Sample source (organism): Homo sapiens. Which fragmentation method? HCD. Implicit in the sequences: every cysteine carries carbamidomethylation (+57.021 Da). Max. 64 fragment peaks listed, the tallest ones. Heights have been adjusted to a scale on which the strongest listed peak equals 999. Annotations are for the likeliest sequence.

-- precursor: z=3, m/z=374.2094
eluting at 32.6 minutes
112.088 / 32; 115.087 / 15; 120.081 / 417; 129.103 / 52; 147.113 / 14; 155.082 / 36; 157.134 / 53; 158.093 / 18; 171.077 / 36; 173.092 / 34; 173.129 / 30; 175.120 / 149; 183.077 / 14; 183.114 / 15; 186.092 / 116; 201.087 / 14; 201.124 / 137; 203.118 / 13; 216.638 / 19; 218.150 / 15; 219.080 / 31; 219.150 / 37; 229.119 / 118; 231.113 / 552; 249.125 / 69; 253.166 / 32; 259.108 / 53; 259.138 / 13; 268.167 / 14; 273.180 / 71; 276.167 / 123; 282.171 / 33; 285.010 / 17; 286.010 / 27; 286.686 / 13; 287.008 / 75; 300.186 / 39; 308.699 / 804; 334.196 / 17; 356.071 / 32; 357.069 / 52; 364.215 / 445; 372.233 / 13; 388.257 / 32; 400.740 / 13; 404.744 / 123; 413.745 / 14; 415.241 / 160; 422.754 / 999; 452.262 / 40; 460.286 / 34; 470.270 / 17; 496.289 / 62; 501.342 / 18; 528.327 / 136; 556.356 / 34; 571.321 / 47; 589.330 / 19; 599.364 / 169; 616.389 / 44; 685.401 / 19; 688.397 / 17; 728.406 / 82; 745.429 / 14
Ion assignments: [(276.17, "y2"), (216.64, "y3^2+"), (273.18, "y4^2+"), (616.39, "y5"), (308.70, "y5^2+"), (745.43, "y6"), (422.75, "y7^2+"), (282.17, "y7^3+"), (496.29, "y8^2+"), (259.14, "y2-17"), (415.24, "y3-17"), (528.33, "y4-17"), (599.36, "y5-17"), (300.19, "y5-17^2+"), (728.41, "y6-17"), (364.22, "y6-18^2+"), (413.75, "y7-18^2+"), (259.11, "b2-18"), (249.13, "a2"), (173.09, "int(EA-28)"), (183.08, "int(EA-18)"), (201.09, "int(EA)"), (201.12, "int(VE-28)"), (229.12, "int(VE)"), (470.27, "int(EALR)"), (112.09, "R-17 immonium"), (120.08, "F immonium")]
Rank 1: EFVEALRRT [99%]
Modifications: none
Formula: C49H81N15O15
Share of listed intensity explained: 69%
Taxon: Homo sapiens
Observed mass: 1119.606 Da
Stretches of unproven order: R8-T9